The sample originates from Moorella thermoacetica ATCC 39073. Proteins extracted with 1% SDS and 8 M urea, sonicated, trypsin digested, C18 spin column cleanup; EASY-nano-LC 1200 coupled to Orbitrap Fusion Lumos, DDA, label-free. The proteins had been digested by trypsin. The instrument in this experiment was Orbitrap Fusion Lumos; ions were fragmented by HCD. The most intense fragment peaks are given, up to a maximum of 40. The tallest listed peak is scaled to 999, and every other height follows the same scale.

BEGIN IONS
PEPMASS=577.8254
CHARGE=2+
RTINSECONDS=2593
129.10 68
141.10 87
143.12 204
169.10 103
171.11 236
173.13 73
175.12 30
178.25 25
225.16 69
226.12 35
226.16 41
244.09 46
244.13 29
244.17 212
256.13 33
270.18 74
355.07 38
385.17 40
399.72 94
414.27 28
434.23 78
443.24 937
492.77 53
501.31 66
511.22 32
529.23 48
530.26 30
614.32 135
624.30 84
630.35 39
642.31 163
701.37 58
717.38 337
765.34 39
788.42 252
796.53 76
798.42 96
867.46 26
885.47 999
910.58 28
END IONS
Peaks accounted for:
129.10	y1-H2O
141.10	int(PA-CO)
143.12	a2
169.10	int(PA)
171.11	b2
226.16	y2-H2O
244.17	y2
256.13	int(PAS)
270.18	b3
385.17	int(PASE)
414.27	y4
434.23	y9-H2O^2+
443.24	y9^2+
492.77	y10^2+
501.31	y5
529.23	int(PASESG)
630.35	y6
717.38	y7
788.42	y8
867.46	y9-H2O
885.47	y9
Peptide candidates:
- GLVPASESGLPK, 99%
PTMs: none
Elemental formula: C51H87N13O17
Monoisotopic mass: 1153.6343 Da
Error: +1.7 ppm
Matched intensity: 77%
Bond coverage: 8 of 11
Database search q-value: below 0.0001
Protein: RNA binding S1 (Moth_0352, Q2RLK3)
Measured neutral mass: 1153.636 Da